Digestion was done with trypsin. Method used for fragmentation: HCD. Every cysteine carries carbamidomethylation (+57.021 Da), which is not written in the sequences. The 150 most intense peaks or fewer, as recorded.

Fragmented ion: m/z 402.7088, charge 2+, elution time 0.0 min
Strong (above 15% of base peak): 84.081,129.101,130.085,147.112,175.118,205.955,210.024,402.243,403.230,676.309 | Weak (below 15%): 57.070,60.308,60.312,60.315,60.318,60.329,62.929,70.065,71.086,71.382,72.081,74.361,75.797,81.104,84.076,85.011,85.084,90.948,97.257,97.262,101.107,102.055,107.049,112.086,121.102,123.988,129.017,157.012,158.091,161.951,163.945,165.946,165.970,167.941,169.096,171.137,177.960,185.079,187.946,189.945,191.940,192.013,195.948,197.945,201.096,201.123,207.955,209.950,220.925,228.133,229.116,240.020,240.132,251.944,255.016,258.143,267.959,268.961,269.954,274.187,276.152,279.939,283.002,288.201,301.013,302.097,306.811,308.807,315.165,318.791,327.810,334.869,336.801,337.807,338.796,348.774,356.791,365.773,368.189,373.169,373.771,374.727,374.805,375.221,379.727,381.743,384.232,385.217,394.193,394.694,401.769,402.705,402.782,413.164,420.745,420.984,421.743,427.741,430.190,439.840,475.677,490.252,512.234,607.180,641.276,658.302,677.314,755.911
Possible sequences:
1. KGEDVEK 0.98
Theoretical neutral mass: 803.4025 Da
Error: +0.7 ppm
Matched intensity: 35%
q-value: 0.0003
Organism: Homo sapiens
Fragment matches: imm(V) = 72.081; imm(K-NH3) = 84.081; imm(K-NH3) 13C = 85.084; a1 = 101.107; imm(E) = 102.055; y1-H2O = 129.101; y1-NH3 = 130.085; y1 = 147.112; b2-NH3 = 169.096; y2-H2O = 258.143; y2 = 276.152; b3 = 315.165; y3 = 375.221; p-NH3 2+ = 394.193; p-NH3 2+ 13C = 394.694; p 2+ = 402.705; b4-NH3 = 413.164; b4 = 430.190; y4 = 490.252; b5-NH3 = 512.234; b6-NH3 = 641.276; b6 = 658.302; y6 = 676.309; y6 13C = 677.314